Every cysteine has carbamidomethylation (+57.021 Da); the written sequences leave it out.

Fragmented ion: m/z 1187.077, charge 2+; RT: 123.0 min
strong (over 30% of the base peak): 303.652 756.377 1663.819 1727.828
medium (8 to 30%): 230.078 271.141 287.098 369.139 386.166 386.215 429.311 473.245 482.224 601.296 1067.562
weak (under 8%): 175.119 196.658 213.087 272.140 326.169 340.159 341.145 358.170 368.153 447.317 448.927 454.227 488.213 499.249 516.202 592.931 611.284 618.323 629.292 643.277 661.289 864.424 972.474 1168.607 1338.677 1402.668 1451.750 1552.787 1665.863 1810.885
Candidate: DNGVLFPDISM[+15.9949]TPTIPWSPNR
Assignment confidence: near certain
Calculated monoisotopic mass: 2372.1471 Da
Share of listed intensity explained: 64%
Bond coverage: 12 of 20
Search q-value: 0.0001
From protein: Probable helicase with zinc finger domain (HELZ, P42694)
Position in protein: 612-632
Neutral mass: 2372.139 Da
Order not shown by the fragments: D1-N2, P7-I9, S10-M11, P13-I15, P16-W17, P19-N20
Peak identities: y1 (175.12), internal PD (213.09), b2 (230.08), internal NGV (271.14), b3 (287.10), internal PDI (326.17), a4 (358.17), b4-H2O (368.15), b4-NH3 (369.14), b4 (386.17), y3 (386.22), y4 (473.25), b5-NH3 (482.22), b5 (499.25), b6-NH3 (629.29), internal PDISM[+15.9949]T (661.29), y6 (756.38), y15²⁺ (864.42), y9 (1067.56), y10 (1168.61), y12-CH4SO (1338.68), y12 (1402.67), y15 (1727.83)

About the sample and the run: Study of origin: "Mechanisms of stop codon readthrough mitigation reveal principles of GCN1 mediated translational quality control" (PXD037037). Organisms in this study: Caenorhabditis elegans and Homo sapiens. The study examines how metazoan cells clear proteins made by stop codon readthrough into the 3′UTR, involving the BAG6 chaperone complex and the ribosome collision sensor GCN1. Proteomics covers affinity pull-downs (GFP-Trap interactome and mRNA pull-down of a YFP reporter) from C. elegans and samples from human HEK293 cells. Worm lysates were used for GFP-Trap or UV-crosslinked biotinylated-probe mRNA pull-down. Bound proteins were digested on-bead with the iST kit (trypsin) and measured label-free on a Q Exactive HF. Digestion enzyme: trypsin. Instrument: Q Exactive HF, HCD.